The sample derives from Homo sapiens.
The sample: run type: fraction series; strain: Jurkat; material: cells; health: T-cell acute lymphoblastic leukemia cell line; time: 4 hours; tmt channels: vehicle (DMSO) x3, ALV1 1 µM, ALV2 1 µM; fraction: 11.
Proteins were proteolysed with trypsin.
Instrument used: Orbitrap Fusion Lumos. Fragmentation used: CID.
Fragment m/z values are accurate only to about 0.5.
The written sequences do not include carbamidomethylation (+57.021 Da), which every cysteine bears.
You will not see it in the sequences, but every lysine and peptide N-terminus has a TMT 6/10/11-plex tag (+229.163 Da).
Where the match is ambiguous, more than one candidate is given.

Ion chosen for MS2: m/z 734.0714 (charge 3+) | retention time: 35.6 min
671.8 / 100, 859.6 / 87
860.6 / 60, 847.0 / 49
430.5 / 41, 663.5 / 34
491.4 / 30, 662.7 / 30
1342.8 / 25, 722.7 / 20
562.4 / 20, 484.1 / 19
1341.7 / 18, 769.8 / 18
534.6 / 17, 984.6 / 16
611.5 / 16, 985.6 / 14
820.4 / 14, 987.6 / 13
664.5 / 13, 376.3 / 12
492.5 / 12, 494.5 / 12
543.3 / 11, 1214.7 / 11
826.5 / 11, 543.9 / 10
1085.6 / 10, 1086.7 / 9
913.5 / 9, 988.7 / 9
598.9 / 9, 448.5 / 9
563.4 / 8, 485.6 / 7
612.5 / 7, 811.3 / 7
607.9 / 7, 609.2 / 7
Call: QGPVSQSATQQPVTADK [99%]
Mods: only the fixed ones; Molecular formula: C88[13C]8H160N24[15N]2O32; Calculated monoisotopic mass: 2199.1901 Da; Precursor error: +1.0 ppm; Bonds covered: 11 of 16; Protein match: WW domain-containing adapter protein with coiled-coil (WAC, Q9BTA9); Position in protein: 487-503; Measured neutral mass: 2199.192 Da
Fragment ions:
ion	m/z
y(1)	376.3
y(2)	491.4
y(3)	562.4
y(4)	663.5
y(6)	859.6
y(6)^2	430.5
y(7)	987.6
y(9)^2	609.2
b(4)	611.5
b(6)	826.5
b(7)	913.5
b(8)	984.6
b(9)	1085.6
b(9)^2	543.3
b(11)	1341.7
b(11)^2	671.8
b(13)^2	769.8
b(14)^2	820.4
y(7)-18^2	485.6
b(8)-18^2	484.1
b(9)-18^2	534.6
b(11)-18^2	662.7
y(7)^2 or b(3)-18	494.5
y(2) M+1	492.5
y(3) M+1	563.4
b(4) M+1	612.5
y(4) M+1	664.5
y(6) M+1	860.6
y(7) M+1	988.7